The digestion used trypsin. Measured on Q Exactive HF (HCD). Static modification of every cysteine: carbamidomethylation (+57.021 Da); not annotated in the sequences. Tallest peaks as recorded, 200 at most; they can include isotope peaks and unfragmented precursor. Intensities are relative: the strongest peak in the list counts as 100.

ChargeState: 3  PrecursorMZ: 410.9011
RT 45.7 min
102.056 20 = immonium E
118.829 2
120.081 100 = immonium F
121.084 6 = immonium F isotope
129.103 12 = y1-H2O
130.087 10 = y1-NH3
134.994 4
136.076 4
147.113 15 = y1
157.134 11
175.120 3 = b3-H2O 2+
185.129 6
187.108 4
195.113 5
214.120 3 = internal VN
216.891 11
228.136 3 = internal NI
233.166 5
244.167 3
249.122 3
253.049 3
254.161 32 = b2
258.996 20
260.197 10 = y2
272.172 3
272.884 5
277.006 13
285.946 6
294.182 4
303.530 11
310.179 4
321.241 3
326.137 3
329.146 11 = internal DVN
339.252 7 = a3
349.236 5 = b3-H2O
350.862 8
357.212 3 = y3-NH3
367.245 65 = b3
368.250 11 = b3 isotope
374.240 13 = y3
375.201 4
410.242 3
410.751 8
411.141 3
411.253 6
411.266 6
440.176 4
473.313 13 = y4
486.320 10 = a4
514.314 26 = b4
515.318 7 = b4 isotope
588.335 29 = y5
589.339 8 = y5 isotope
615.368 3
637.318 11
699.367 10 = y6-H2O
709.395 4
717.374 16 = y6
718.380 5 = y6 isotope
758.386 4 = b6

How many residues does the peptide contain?
10 residues in total.

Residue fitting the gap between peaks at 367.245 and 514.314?
Observed difference: 147.069. Matching residue: phenylalanine (F). Residue mass: 147.068.

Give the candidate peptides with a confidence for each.
- RPLFEDVNIK (0.99)